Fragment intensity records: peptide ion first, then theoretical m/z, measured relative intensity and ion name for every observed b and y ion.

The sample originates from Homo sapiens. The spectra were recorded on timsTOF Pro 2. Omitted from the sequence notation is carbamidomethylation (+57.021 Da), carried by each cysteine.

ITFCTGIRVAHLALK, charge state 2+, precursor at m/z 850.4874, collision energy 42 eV
331.234 : 93 <y_3> | 444.318 : 100 <y_4> | 522.238 : 61 <b_4> | 581.377 : 26 <y_5>
623.286 : 62 <b_5> | 949.492 : 79 <b_8> | 1119.598 : 82 <b_10> | 1338.767 : 34 <y_12>
1440.778 : 34 <b_13>

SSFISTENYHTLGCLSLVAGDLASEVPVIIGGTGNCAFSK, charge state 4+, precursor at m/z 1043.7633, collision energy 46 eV
435.224 : 15 <b_4> | 452.250 : 37 <y_4> | 522.256 : 51 <b_5> | 556.264 : 53 <y_11 2+>
612.806 : 48 <y_12 2+> | 710.866 : 33 <y_14 2+> | 726.324 : 53 <y_6> | 752.346 : 57 <b_7>
783.345 : 78 <y_7> | 799.351 : 34 <b_14 2+> | 941.415 : 15 <y_9> | 998.436 : 100 <y_10>
1005.485 : 38 <b_18 2+> | 1046.523 : 62 <y_21 2+> | 1069.515 : 45 <b_20 2+> | 1082.041 : 68 <y_22 2+>
1111.520 : 15 <y_11> | 1127.028 : 47 <b_21 2+> | 1166.511 : 38 <b_10> | 1224.604 : 28 <y_12>
1323.673 : 36 <y_13> | 1376.660 : 40 <b_26 2+> | 1380.643 : 23 <b_12> | 1396.702 : 36 <y_28 2+>
1420.725 : 37 <y_14> | 1437.664 : 52 <b_13>

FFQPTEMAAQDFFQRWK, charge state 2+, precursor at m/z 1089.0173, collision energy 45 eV
423.203 : 95 <b_3> | 617.352 : 100 <y_4> | 911.489 : 40 <y_6> | 1154.574 : 22 <y_8>
1225.611 : 61 <y_9> | 1427.689 : 30 <y_11>

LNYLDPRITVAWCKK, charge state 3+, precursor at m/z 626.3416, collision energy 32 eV
391.198 : 66 <b_3> | 619.309 : 38 <b_5> | 629.858 : 75 <y_10 2+> | 743.914 : 100 <y_12 2+>
825.445 : 75 <y_13 2+> | 882.467 : 74 <y_14 2+> | 892.471 : 79 <y_7>

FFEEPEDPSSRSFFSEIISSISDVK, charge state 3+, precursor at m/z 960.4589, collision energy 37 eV
295.144 : 59 <b_2> | 361.208 : 20 <y_3> | 424.187 : 97 <b_3> | 448.240 : 50 <y_4>
553.229 : 100 <b_4> | 561.324 : 34 <y_5> | 589.319 : 55 <y_11 2+> | 648.356 : 77 <y_6>
650.282 : 50 <b_5> | 735.388 : 85 <y_7> | 736.388 : 36 <y_13 2+> | 778.339 : 47 <b_13 2+>
848.472 : 74 <y_8> | 851.873 : 63 <b_14 2+> | 894.352 : 48 <b_7> | 895.389 : 27 <b_15 2+>
959.910 : 47 <b_16 2+> | 961.556 : 37 <y_9> | 993.513 : 82 <y_18 2+> | 1016.452 : 60 <b_17 2+>
1051.026 : 37 <y_19 2+> | 1072.994 : 75 <b_18 2+> | 1090.599 : 60 <y_10> | 1115.547 : 74 <y_20 2+>
1116.510 : 63 <b_19 2+> | 1164.074 : 64 <y_21 2+> | 1177.631 : 40 <y_11> | 1228.595 : 73 <y_22 2+>
1293.116 : 34 <y_23 2+> | 1317.598 : 21 <b_23 2+> | 1555.670 : 46 <b_13> | 1558.800 : 26 <y_14>

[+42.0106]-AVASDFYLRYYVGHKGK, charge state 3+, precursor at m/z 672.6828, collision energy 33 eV
213.123 : 29 <b_2> | 284.160 : 34 <b_3> | 332.229 : 34 <y_3> | 526.310 : 39 <y_5>
554.307 : 45 <y_9 2+> | 610.849 : 37 <y_10 2+> | 625.378 : 18 <y_6> | 633.288 : 24 <b_6>
692.380 : 44 <y_11 2+> | 765.914 : 34 <y_12 2+> | 788.441 : 20 <y_7> | 796.351 : 35 <b_7>
823.428 : 35 <y_13 2+> | 866.944 : 35 <y_14 2+> | 902.462 : 100 <y_15 2+> | 951.505 : 25 <y_8>
951.997 : 25 <y_16 2+> | 1065.536 : 22 <b_9> | 1228.600 : 23 <b_10> | 1530.822 : 16 <y_12>
1547.753 : 4 <b_13>

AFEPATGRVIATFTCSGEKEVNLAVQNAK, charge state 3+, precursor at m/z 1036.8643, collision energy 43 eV
630.357 : 48 <y_6> | 830.416 : 7 <b_8> | 857.484 : 46 <y_8> | 956.552 : 36 <y_9>
998.494 : 100 <y_18 2+> | 1126.554 : 14 <b_21 2+> | 1214.653 : 48 <b_12> | 1325.171 : 48 <b_25 2+>

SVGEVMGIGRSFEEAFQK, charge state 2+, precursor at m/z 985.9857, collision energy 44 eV
373.172 : 5 <b_4> | 422.240 : 9 <y_3> | 493.277 : 6 <y_4> | 603.281 : 3 <b_6>
622.320 : 5 <y_5> | 660.302 : 3 <b_7> | 773.386 : 5 <b_8> | 830.408 : 5 <b_9>
898.430 : 4 <y_7> | 985.463 : 7 <y_8> | 986.509 : 100 <b_10> | 1198.585 : 5 <y_10>
1368.691 : 4 <y_12> | 1549.732 : 4 <b_15>